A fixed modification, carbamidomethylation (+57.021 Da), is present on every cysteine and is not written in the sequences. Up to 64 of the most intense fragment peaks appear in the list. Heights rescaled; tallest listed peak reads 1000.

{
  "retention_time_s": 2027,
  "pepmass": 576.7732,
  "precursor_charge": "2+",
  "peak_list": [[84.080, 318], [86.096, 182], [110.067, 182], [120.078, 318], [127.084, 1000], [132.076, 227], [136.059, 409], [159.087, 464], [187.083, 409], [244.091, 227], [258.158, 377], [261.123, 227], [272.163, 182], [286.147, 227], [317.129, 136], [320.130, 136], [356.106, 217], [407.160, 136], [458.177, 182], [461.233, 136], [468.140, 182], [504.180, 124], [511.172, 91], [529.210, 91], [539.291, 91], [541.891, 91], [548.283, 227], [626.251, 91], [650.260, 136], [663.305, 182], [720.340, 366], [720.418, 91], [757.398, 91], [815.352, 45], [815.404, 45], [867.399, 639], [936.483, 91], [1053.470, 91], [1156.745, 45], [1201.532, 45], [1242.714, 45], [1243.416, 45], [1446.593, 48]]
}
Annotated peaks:
84.080	imm. K-NH3
120.078	imm. F
258.158	a2
286.147	b2
320.130	int. FGD
407.160	int. FGDS
461.233	y4
548.283	y5
663.305	y6
720.340	y7
867.399	y8
1053.470	y9
First choice: VWFGDSNEAK [99%]
Modified residues: none
Monoisotopic mass: 1151.5247 Da
Precursor error: +6.2 ppm
Explained intensity: 36%
Backbone bonds with an ion: 6 of 9
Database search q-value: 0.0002
Measured neutral mass: 1151.532 Da

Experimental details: Phosphoproteomic-style LC-MS/MS runs of what is probably Klebsiella pneumoniae, with peptides enriched by hydroxy acid-modified metal oxide chromatography (HAMMOC). Runs include enriched samples, a precipitate fraction and a magA-labelled sample set, each in duplicate. The protease here was trypsin.